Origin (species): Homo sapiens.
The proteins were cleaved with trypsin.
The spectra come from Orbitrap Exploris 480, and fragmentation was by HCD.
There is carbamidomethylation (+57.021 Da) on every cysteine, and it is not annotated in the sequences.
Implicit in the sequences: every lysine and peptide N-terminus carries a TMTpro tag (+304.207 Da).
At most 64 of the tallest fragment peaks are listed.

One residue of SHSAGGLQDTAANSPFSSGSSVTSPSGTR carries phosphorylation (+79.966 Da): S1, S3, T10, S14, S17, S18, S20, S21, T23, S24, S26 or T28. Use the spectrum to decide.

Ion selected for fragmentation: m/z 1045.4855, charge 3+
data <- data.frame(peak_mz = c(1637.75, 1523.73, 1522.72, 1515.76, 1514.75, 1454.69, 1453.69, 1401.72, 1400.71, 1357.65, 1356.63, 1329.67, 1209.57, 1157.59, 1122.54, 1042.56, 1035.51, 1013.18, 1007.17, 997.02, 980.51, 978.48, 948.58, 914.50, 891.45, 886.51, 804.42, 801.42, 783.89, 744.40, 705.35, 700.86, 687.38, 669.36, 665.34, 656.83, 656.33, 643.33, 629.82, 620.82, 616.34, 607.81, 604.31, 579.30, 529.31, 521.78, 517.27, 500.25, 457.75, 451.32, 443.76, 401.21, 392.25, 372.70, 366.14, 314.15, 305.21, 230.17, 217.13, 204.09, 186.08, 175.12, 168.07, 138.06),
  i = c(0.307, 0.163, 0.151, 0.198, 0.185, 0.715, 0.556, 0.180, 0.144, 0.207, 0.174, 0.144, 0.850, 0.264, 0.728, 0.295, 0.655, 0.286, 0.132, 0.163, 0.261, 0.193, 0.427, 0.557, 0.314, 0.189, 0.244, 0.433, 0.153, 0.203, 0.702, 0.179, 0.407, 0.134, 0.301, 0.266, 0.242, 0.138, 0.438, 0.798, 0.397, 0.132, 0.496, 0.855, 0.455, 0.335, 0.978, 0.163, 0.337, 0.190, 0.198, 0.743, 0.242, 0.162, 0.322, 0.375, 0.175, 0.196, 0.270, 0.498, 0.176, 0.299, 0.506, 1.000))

Site = S14; peptide = SHSAGGLQDTAANS(ph)PFSSGSSVTSPSGTR. Putting the modification on S14 matches y13 at 1209.57, y14 at 1356.63 and y15 at 1453.69; putting it on S17 does not. b10 2+ at 629.82, b11 2+ at 665.34 and b13 at 1514.75 will fit S14 but will not fit T10. The modification must be on S14, not on S18, to fit y12 at 1122.54, y13 at 1209.57 and y15 at 1453.69.

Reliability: almost certain
Peak annotations: y1 175.12; intact tag 305.21; b5 2+ 372.70; b1 392.25; b6 2+ 401.21; b7 2+ 457.75; y5-NH3 500.25; y5 517.27; b8 2+ 521.78; b2 529.31; b9 2+ 579.30; y6 604.31; b3 616.34; b10-H2O 2+ 620.82; b10 2+ 629.82; b11-H2O 2+ 656.33; b11-H2O 2+ isotope 656.83; b11 2+ 665.34; b4-H2O 669.36; b4 687.38; b12 2+ 700.86; y7 705.35; b5 744.40; b6 801.42; y8 804.42; a7 886.51; y9 891.45; b7 914.50; y10 978.48; y11 1035.51; b8 1042.56; y12 1122.54; b9 1157.59; y13 1209.57; b11 1329.67; y14 1356.63; b12 1400.71; b12 isotope 1401.72; y15 1453.69; y15 isotope 1454.69; b13 1514.75; b13 isotope 1515.76; y16-H3PO4 1522.72; y16-H3PO4 isotope 1523.73